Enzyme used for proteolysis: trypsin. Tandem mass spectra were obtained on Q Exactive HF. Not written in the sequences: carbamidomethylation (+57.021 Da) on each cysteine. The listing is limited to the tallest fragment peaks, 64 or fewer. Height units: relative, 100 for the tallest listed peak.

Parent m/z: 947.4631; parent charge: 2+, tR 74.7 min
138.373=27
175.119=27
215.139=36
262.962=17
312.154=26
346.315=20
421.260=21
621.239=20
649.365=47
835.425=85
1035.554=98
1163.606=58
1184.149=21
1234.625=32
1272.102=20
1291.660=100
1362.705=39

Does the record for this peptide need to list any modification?
Nope.

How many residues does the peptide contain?
Residues: 18.

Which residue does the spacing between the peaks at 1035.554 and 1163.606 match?
The interval measures 128.052 and matches glutamine (Q), residue mass 128.059.

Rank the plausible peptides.
ELSSDAGAQSIADLDFVR, probability 99%

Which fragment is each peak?
175.119 = y1, 421.260 = y3, 649.365 = y5, 835.425 = y7, 1035.554 = y9, 1163.606 = y10, 1234.625 = y11, 1291.660 = y12, 1362.705 = y13, 312.154 = b3-H2O, 215.139 = a2